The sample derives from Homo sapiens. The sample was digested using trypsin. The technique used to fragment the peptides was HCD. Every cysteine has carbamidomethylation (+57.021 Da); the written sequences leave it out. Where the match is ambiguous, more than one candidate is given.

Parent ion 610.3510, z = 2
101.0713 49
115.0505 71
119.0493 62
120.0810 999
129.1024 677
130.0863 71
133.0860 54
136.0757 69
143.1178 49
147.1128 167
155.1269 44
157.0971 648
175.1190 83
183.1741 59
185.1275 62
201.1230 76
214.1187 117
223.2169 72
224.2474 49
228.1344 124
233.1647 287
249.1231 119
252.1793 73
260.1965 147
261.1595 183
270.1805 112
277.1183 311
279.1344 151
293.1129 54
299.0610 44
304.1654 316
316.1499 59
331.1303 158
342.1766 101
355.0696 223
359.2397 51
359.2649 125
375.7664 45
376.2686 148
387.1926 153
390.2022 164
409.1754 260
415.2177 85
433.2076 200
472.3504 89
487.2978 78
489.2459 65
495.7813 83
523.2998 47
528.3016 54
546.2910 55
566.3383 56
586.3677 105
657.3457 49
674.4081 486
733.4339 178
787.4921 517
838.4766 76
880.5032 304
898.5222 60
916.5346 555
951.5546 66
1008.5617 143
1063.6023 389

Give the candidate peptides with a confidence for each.
[Carbamyl]-LFEISDIVIK
Conf.: confident, 99%

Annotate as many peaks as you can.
{"147.11": "y1", "260.20": "y2", "359.26": "y3", "472.35": "y4", "674.41": "y6", "787.49": "y7", "916.53": "y8", "1063.60": "y9", "157.10": "b1", "304.17": "b2", "433.21": "b3", "546.29": "b4", "130.09": "y1-NH3", "898.52": "y8-H2O", "523.30": "y9-H2O^2", "129.10": "a1", "201.12": "IS internal", "249.12": "FE-CO internal", "277.12": "FE internal", "316.15": "ISD internal", "390.20": "FEI internal", "415.22": "SDIV internal", "120.08": "imm(F)"}

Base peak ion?
That peak, m/z 120.0810, is imm(F): the immonium ion of phenylalanine.